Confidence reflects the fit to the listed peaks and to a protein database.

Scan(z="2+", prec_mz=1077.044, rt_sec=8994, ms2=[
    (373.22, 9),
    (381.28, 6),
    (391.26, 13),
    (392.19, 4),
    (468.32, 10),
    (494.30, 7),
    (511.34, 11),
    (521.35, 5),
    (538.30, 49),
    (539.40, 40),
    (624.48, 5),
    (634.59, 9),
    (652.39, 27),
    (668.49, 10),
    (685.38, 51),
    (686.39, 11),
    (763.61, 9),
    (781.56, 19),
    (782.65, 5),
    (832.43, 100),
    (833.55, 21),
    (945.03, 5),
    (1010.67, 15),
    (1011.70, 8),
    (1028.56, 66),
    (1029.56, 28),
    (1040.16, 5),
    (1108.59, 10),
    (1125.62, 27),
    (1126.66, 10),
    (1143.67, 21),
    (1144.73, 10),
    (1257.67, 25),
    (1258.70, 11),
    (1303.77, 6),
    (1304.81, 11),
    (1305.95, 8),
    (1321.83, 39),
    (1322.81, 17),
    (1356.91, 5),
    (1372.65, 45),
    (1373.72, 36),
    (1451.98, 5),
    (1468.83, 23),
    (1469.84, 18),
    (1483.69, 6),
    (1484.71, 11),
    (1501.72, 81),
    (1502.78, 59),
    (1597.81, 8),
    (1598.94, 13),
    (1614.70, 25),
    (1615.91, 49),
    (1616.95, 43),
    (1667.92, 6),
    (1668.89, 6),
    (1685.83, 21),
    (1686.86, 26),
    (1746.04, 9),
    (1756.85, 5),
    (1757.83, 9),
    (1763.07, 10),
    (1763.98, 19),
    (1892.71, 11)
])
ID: GLLLAAIEDNDPVFFFEDK
ID confidence: confident, 99%
Alternative assignments: none found
Formula: C101H149N21O31
Intensity explained: 89%
Bond coverage: 12 of 18
Protein's organism: Bacillus subtilis
Measured neutral mass: 2152.073 Da
Order taken from the database: G1-L4, P12-V13, E17-K19
Marked peaks: 391.26: y3 | 538.30: y4 | 685.38: y5 | 832.43: y6 | 1028.56: y8 | 1143.67: y9 | 1257.67: y10 | 1372.65: y11 | 1501.72: y12 | 1614.70: y13 | 1685.83: y14 | 1756.85: y15 | 468.32: b5 | 652.39: b7 | 781.56: b8 | 1010.67: b10 | 1125.62: b11 | 1321.83: b13 | 1468.83: b14 | 1615.91: b15 | 1763.07: b16 | 373.22: y3-H2O | 1483.69: y12-H2O | 1484.71: y12-NH3 | 1667.92: y14-H2O | 634.59: b7-H2O | 763.61: b8-H2O | 1108.59: b11-NH3 | 1303.77: b13-H2O | 1304.81: b13-NH3 | 1451.98: b14-NH3 | 1598.94: b15-NH3 | 511.34: a6 | 624.48: a7 | 392.19: y3 13C | 686.39: y5 13C | 782.65: b8 13C | 833.55: y6 13C | 1011.70: b10 13C | 1029.56: y8 13C | 1126.66: b11 13C | 1144.73: y9 13C | 1258.70: y10 13C | 1305.95: b13-NH3 13C | 1322.81: b13 13C | 1373.72: y11 13C | 1469.84: b14 13C | 1502.78: y12 13C | 1616.95: b15 13C | 1686.86: y14 13C

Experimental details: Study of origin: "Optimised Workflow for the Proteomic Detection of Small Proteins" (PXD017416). Source species: Bacillus subtilis subsp. subtilis str. 168. Conditions of this sample: strain: 168 trp+; material: cells; extract: Lys-C digest; method: LTQ Orbitrap Elite, CID. Precursor fragmentation: CID. Fragments were measured at unit resolution, so match them within 0.5 m/z.